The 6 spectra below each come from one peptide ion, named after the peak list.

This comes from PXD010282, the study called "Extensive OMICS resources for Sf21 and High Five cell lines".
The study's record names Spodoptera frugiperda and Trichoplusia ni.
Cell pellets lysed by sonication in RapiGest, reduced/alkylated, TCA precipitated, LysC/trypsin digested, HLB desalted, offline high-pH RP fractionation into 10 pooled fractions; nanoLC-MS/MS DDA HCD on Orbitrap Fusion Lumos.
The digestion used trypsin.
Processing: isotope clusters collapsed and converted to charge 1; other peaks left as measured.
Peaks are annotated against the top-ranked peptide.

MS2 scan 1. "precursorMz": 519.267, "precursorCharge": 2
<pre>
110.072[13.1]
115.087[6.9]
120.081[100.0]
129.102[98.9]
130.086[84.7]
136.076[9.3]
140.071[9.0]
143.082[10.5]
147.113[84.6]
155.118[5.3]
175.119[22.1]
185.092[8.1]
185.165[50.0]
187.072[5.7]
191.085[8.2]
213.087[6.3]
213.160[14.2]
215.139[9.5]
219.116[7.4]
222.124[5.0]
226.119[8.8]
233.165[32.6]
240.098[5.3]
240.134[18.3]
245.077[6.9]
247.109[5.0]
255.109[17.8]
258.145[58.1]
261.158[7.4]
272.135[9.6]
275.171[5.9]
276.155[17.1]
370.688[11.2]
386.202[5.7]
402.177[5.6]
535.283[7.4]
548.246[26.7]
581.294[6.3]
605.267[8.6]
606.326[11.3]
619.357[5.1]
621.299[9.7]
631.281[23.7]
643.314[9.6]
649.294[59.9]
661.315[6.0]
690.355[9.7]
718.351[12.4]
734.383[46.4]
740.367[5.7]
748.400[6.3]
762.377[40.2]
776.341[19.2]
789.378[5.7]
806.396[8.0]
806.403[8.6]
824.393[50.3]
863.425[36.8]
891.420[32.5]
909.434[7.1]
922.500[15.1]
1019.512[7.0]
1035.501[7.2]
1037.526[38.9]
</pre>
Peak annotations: y_1 +K at 147.113 | y_2 +E at 276.155 | y_7 at 922.500 | b_2 +DR at 272.135 | b_4 +FE at 548.246 | b_5 +T at 649.294 | b_6 +L at 762.377 | b_7 +E at 891.420 | y_1-H2O at 129.102 | y_1-NH3 at 130.086 | y_2-H2O at 258.145 | b_2-NH3 at 255.109 | b_3-NH3 at 402.177 | b_5-H2O at 631.281 | a_5 at 621.299 | a_6 at 734.383 | a_7 at 863.425 | p at 1037.526 | internal TL at 215.139 | imm. F at 120.081
Match: DRFETLEK 0.99
Modified residues: none | Molecular formula: C45H72N12O16 | Neutral mass: 1036.519 Da | Stretches of unproven order: F3-E4

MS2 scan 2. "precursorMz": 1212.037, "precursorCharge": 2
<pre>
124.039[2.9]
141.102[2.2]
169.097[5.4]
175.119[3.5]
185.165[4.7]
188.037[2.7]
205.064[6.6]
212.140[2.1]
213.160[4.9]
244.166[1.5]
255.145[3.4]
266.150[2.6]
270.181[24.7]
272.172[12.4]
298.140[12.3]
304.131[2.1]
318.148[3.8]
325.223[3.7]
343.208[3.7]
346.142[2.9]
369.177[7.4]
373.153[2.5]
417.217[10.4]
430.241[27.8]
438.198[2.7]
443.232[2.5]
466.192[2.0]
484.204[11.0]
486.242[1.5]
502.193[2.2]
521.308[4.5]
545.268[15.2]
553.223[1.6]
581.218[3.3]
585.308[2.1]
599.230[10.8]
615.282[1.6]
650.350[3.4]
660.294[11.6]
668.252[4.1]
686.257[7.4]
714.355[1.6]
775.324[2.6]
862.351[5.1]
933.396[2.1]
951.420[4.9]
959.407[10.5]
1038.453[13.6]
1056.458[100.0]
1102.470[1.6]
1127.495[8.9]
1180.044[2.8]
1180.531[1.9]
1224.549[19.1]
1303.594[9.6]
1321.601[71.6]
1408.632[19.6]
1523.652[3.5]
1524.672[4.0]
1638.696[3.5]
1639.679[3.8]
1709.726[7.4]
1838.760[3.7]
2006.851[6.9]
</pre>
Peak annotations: y_1 +R at 175.119 | y_2 +P at 272.172 | y_3 +A at 343.208 | y_4 +S at 430.241 | y_5 +D at 545.268 | y_6 +D at 660.294 | y_7 +D at 775.324 | y_8 +S at 862.351 | y_9 +P at 959.407 | y_10 +P at 1056.458 | y_11 +A at 1127.495 | y_12 +P at 1224.549 | y_13 +P at 1321.601 | y_14 +S at 1408.632 | y_15 +D at 1523.652 | y_16 +D at 1638.696 | y_17 +A at 1709.726 | y_18 +E at 1838.760 | y_20 +PA at 2006.851 | b_2 +VL at 213.160 | b_3 +G at 270.181 | b_4 +M(ox) at 417.217 | b_6 +PA at 585.308 | b_7 +E at 714.355 | b_11 at 1102.470 | y_2-NH3 at 255.145 | y_10-H2O at 1038.453 | y_13-H2O at 1303.594 | b_6-CH4SO at 521.308 | b_7-CH4SO at 650.350 | a_2 at 185.165 | p-CH4SO++ at 1180.044 | internal PA-CO at 141.102 | internal PA at 169.097 | internal GM(ox) at 205.064 | internal PPA at 266.150 | internal PAE at 298.140 | internal LGM(ox) at 318.148 | internal PAEA at 369.177 | internal GM(ox)PA at 373.153 | internal PAEAD at 484.204 | internal PAEADD at 599.230
Match: VLGM(ox)PAEADDSPPAPPSDDDSAPR 0.99
Modified residues: oxidation on M4 | Molecular formula: C100H155N27O41S | Neutral mass: 2422.059 Da | Stretches of unproven order: V1-L2, P5-A6

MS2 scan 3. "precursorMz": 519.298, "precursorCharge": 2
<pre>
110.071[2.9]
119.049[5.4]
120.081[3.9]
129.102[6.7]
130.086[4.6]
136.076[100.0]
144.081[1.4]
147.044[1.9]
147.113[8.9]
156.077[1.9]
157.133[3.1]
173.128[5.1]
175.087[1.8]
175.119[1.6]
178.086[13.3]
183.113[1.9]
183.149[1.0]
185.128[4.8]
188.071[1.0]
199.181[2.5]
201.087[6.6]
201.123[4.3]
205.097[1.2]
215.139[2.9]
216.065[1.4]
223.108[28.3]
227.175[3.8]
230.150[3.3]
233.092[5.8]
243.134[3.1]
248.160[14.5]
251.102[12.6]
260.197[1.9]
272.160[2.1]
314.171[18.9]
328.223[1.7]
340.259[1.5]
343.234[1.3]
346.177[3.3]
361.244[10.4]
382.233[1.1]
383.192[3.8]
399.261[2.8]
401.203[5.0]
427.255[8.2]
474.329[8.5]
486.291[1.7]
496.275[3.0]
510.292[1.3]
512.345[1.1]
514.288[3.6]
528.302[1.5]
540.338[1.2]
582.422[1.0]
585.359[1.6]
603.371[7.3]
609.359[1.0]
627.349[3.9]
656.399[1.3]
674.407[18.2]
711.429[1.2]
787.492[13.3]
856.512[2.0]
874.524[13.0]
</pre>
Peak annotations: y_1 +K at 147.113 | y_2 +T at 248.160 | y_3 +L at 361.244 | y_4 +L at 474.329 | y_5 +E at 603.371 | y_6 +A at 674.407 | y_7 +L at 787.492 | y_8 +S at 874.524 | b_2 +YS at 251.102 | y_1-H2O at 129.102 | y_1-NH3 at 130.086 | y_2-H2O at 230.150 | y_3-H2O at 343.234 | y_5-H2O at 585.359 | y_6-H2O at 656.399 | y_8-H2O at 856.512 | b_2-H2O at 233.092 | b_3-H2O at 346.177 | a_2 at 223.108 | p-H2O++ at 510.292 | internal LA-CO at 157.133 | internal SL-CO at 173.128 | internal SL-H2O at 183.113 | internal LA at 185.128 | internal LL-CO at 199.181 | internal AE at 201.087 | internal SL at 201.123 | internal LT at 215.139 | internal LL at 227.175 | internal EL at 243.134 | internal SLA at 272.160 | internal LAE at 314.171 | internal LLT at 328.223 | internal SLAE at 401.203 | internal LAEL at 427.255 | imm. Y at 136.076
Match: YSLAELLTK 0.99
Modified residues: none | Molecular formula: C48H80N10O15 | Neutral mass: 1036.581 Da | Stretches of unproven order: none

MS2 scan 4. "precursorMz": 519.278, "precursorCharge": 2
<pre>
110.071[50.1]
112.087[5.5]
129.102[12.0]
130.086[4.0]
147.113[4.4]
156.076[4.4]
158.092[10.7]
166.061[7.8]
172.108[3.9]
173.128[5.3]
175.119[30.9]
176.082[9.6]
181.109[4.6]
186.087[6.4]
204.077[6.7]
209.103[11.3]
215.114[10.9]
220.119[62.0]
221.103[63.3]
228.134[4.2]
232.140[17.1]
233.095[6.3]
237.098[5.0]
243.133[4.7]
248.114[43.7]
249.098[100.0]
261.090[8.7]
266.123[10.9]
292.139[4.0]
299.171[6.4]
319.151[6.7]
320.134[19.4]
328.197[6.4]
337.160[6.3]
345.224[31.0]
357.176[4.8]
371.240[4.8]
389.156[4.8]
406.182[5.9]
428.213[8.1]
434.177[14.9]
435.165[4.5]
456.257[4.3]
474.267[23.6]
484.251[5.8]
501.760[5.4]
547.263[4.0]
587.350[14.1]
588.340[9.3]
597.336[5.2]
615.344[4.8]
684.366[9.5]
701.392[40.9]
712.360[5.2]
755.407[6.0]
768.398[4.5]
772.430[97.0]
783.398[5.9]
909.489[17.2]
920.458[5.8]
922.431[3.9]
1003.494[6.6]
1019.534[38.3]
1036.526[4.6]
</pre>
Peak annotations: y_1 +R at 175.119 | y_2 +G at 232.140 | y_3 +I at 345.224 | y_4 +E at 474.267 | y_5 +I at 587.350 | y_6 +N at 701.392 | y_7 +A at 772.430 | y_8 +H at 909.489 | b_2 +QH at 266.123 | b_3 +A at 337.160 | y_1-NH3 at 158.092 | y_2-NH3 at 215.114 | y_3-NH3 at 328.197 | y_4-H2O at 456.257 | y_6-NH3 at 684.366 | y_7-NH3 at 755.407 | b_2-H2O at 248.114 | b_2-NH3 at 249.098 | b_3-H2O at 319.151 | b_3-NH3 at 320.134 | b_4-NH3 at 434.177 | b_5-NH3 at 547.263 | internal HA-CO at 181.109 | internal AN at 186.087 | internal HA at 209.103 | internal NI at 228.134 | internal IE at 243.133 | internal ANI at 299.171 | internal NIE at 357.176 | internal ANIE at 428.213 | imm. H at 110.071 | imm. R-NH3 at 112.087
Match: QHANIEIGR 0.99
Modified residues: none | Molecular formula: C43H72N16O14 | Neutral mass: 1036.541 Da | Stretches of unproven order: none

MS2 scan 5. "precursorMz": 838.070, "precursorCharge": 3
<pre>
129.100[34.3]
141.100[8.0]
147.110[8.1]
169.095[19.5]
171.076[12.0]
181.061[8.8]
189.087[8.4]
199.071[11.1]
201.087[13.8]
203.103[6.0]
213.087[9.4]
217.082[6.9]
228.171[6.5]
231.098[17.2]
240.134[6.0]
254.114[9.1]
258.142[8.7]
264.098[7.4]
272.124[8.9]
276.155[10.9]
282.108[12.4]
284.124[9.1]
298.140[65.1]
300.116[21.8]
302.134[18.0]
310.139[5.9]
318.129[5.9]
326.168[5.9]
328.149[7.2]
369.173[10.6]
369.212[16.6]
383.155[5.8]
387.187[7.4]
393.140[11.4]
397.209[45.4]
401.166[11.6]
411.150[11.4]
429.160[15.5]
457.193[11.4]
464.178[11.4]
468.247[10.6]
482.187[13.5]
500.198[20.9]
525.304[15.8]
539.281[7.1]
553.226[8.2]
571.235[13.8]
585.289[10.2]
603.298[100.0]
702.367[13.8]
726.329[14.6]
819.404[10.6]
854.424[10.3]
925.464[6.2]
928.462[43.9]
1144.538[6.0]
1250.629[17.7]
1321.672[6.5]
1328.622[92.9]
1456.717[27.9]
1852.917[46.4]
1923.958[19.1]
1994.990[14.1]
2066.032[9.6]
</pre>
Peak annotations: y_1 +K at 147.110 | y_2 +E at 276.155 | y_3++ +E at 203.103 | y_5 +PT at 603.298 | y_6 +V at 702.367 | y_8 +PE at 928.462 | y_10 +SE at 1144.538 | y_12 +PS at 1328.622 | y_13 +K at 1456.717 | y_17 at 1852.917 | y_18 +A at 1923.958 | y_19 +A at 1994.990 | y_20 +A at 2066.032 | b_2 +ES at 217.082 | b_3 +T at 318.129 | y_2-H2O at 258.142 | y_3-H2O at 387.187 | y_5-H2O at 585.289 | b_2-H2O at 199.071 | b_3-H2O at 300.116 | b_4-H2O at 429.160 | b_5-H2O at 500.198 | b_6-H2O at 571.235 | a_2 at 189.087 | internal EA at 201.087 | internal TE-H2O at 213.087 | internal VK at 228.171 | internal TE at 231.098 | internal AAP at 240.134 | internal EAA-H2O at 254.114 | internal EAA at 272.124 | internal TEA-H2O at 284.124 | internal PAE at 298.140 | internal TEA at 302.134 | internal PTE-H2O at 310.139 | internal PEV at 326.168 | internal PTE at 328.149 | internal PAEV at 397.209 | internal PSSE at 401.166 | internal PTEE at 457.193 | internal PAEVK at 525.304
Match: ESTEAAAPAEVKPSSEPEVPTEEK 0.99
Modified residues: none | Molecular formula: C106H170N26O44 | Neutral mass: 2511.188 Da | Stretches of unproven order: E1-S2, P8-V11, P13-S14, S15-E16, P17-E18, P20-T21

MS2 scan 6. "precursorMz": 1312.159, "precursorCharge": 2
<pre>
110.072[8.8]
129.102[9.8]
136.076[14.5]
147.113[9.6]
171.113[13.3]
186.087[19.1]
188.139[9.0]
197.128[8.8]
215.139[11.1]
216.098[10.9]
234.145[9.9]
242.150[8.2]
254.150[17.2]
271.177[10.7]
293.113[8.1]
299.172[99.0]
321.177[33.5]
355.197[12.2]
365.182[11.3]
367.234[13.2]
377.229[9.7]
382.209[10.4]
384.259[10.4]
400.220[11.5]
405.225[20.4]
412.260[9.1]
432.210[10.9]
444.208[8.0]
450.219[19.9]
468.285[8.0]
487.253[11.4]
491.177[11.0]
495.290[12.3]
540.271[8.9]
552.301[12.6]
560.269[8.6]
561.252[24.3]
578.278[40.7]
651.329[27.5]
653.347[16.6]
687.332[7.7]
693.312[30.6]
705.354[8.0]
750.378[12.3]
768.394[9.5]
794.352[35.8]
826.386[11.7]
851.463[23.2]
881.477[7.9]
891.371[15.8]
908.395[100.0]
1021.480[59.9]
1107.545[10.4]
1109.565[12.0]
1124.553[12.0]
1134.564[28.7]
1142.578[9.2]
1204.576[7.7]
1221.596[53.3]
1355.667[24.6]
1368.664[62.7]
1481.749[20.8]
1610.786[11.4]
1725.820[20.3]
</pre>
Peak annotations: y_1 +K at 147.113 | y_2 +S at 234.145 | y_3 +S at 321.177 | y_4 +E at 450.219 | y_5 +Q at 578.278 | y_6 +D at 693.312 | y_7 +T at 794.352 | y_8 +N at 908.395 | y_9 +I at 1021.480 | y_10 +L at 1134.564 | y_11 +S at 1221.596 | y_12 +F at 1368.664 | y_13 +I at 1481.749 | y_14 +E at 1610.786 | y_15 +D at 1725.820 | b_2 +LG at 171.113 | b_3 +Q at 299.172 | b_4 +L at 412.260 | b_11 at 1142.578 | y_1-H2O at 129.102 | y_4-H2O at 432.210 | y_5-H2O at 560.269 | y_5-NH3 at 561.252 | y_8-NH3 at 891.371 | y_11-NH3 at 1204.576 | b_5-H2O at 495.290 | b_8-NH3 at 768.394 | b_9-NH3 at 881.477 | b_11-H2O at 1124.553 | a_3 at 271.177 | a_4 at 384.259 | internal GQ at 186.087 | internal LT-H2O at 197.128 | internal LT at 215.139 | internal TN at 216.098 | internal QL at 242.150 | internal GQLT at 400.220 | internal TNLD at 444.208
Match: LGQLTGTNLDEIFSLINTDQESSK 0.99
Modified residues: none | Molecular formula: C112H183N29O43 | Neutral mass: 2622.303 Da | Stretches of unproven order: L1-G2, T5-L9